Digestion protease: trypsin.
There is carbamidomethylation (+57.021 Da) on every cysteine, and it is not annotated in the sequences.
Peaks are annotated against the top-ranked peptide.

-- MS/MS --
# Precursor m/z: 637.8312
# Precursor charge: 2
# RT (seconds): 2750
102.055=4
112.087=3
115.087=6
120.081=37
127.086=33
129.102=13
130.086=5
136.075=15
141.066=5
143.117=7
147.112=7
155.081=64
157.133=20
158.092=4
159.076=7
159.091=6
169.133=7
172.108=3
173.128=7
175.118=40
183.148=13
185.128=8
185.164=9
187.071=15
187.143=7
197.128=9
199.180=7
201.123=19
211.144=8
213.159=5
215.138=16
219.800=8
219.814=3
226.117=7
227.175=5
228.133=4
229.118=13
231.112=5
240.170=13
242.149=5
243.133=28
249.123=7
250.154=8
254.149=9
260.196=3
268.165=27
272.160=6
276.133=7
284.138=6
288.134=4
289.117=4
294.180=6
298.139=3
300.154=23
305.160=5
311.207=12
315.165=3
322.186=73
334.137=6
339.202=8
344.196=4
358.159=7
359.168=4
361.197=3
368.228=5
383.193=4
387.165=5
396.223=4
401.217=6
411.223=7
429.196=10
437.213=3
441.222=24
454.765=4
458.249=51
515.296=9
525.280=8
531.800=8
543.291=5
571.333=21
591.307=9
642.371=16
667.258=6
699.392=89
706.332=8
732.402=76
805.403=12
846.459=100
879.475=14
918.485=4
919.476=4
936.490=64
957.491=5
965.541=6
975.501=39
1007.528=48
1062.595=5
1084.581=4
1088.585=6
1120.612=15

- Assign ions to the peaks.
  175.118: y1 +R
361.197: y2 +W
458.249: y3 +P
571.333: y4 +L
642.371: y5 +A
699.392: y6 +G
846.459: y7 +F
975.501: y8 +E
1088.585: y9 +L
187.071: b2 +AD
300.154: b3 +L
429.196: b4 +E
158.092: y1-NH3
441.222: y3-NH3
957.491: y8-H2O
159.076: a2
272.160: a3
242.149: GAL internal
276.133: FGA internal
334.137: EFG internal
339.202: GALP internal
358.159: DLE internal
102.055: immonium E
112.087: immonium R-NH3
120.081: immonium F
159.091: immonium W

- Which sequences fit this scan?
  ADLEFGALPWR, probability 99%

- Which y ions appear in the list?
  y1, y2, y3, y4, y5, y6, y7, y8 and y9.